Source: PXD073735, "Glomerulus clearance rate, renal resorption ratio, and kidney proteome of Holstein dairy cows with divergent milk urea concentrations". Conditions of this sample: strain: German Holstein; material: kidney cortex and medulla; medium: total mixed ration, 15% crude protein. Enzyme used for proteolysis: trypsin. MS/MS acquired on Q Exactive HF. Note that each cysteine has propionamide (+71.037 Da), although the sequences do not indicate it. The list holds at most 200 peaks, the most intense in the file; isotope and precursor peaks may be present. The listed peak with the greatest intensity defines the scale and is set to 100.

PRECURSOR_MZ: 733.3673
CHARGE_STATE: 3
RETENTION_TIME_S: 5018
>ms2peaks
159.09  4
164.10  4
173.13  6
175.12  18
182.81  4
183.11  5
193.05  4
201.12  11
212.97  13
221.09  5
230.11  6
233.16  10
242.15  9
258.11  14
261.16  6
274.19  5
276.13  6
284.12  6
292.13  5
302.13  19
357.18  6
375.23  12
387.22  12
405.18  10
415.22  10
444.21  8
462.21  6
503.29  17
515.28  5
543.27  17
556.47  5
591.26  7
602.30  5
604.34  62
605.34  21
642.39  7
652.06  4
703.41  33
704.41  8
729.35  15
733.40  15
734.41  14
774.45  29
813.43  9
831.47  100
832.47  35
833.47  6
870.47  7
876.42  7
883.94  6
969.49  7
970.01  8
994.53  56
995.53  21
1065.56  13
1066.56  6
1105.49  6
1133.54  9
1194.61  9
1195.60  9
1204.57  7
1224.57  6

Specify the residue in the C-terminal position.
Arginine, i.e. R.

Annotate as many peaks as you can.
y8 (831.47) | y5 (604.34) | y9 (994.53) | y8 M+1 (832.47) | y6 (703.41) | y7 (774.45) | y5 M+1 (605.34) | y9 M+1 (995.53) | b3 (302.13) | y1 (175.12) | y4 (503.29) | b5 (543.27) | b6 (729.35) | int(QE) (258.11) | y10 (1065.56) | a4 (387.22) | y3 (375.23) | int(VT) (201.12) | int(FQE) (405.18) | b4 (415.22) | y11 (1194.61) | b9 (1133.54) | int(IQ) (242.15) | y6 M+1 (704.41) | int(SDIQ) (444.21) | b7 (876.42) | b10 (1204.57) | int(VT-CO) (173.13) | int(TQ) (230.11) | int(DIQ) (357.18) | y8 M+2 (833.47) | int(QWF) (462.21) | y10 M+1 (1066.56) | b3-H2O (284.12) | int(FQ) (276.13) | int(VT-H2O) (183.11) | a5 (515.28) | y2 (274.19) | int(AYG) (292.13) | int(YG) (221.09) | Imm-W (159.09)

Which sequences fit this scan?
1) VSDIQWFQEAYGAVTQTVR - 99%

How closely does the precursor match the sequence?
Calc. m/z 733.3674, error -0.1 ppm.

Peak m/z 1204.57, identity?
The signal at m/z 1204.57 is annotated b10: the first 10 residues (VSDIQWFQEA), charge 1+.